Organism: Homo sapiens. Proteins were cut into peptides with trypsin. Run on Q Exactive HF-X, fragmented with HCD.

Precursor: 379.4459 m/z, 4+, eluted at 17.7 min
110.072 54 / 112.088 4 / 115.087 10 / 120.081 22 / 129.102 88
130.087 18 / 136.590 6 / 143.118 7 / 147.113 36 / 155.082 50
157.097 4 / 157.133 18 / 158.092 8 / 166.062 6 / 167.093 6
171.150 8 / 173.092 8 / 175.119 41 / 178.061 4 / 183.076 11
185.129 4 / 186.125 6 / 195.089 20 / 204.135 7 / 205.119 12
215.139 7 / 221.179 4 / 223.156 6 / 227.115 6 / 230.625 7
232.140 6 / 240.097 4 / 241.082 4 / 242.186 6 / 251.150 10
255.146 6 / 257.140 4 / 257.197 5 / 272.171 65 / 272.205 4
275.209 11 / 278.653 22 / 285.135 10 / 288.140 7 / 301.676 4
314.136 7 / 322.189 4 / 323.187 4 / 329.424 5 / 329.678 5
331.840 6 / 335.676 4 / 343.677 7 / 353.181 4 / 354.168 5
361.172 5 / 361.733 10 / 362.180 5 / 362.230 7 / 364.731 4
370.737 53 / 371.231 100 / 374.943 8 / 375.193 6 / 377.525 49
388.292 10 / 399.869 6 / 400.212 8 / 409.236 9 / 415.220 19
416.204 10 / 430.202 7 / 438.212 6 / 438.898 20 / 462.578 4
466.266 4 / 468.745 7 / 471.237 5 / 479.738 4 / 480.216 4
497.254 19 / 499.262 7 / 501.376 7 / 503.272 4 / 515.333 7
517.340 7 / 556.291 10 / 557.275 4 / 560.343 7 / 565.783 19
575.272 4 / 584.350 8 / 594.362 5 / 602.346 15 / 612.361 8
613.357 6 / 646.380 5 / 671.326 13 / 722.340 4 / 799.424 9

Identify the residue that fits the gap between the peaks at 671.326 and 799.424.
The gap amounts to 128.098; the matching residue is lysine (K) at residue mass 128.095.

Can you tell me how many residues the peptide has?
Its length is 13 residues.

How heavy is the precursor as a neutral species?
Taking the proton mass 1.00728 off the m/z and then multiplying by 4 gives 1513.754 Da.

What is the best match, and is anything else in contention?
EAALHGHKDFHPR
Confidence: 99%

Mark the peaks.
imm(H) = 110.072, imm(R-NH3) = 112.088, imm(F) = 120.081, y2++ = 136.590, y1-NH3+ = 158.092, a2+ = 173.092, y1+ = 175.119, b2-H2O+ = 183.076, y3++ = 205.119, y2-NH3+ = 255.146, y2+ = 272.171, y4++ = 278.653, ALH internal = 322.189, y11++++ = 329.424, y11++++ M+1 = 329.678, y8+++ = 331.840, parent-H2O++++ = 374.943, parent-NH3++++ = 375.193, y9+++ = 377.525, y6++ = 400.212, y10+++ = 415.220, GHKD internal = 438.212, y11+++ = 438.898, y12+++ = 462.578, y7++ = 468.745, b9-H2O++ = 471.237, y8++ = 497.254, y9-NH3++ = 557.275, y9++ = 565.783, y5+ = 671.326, y6+ = 799.424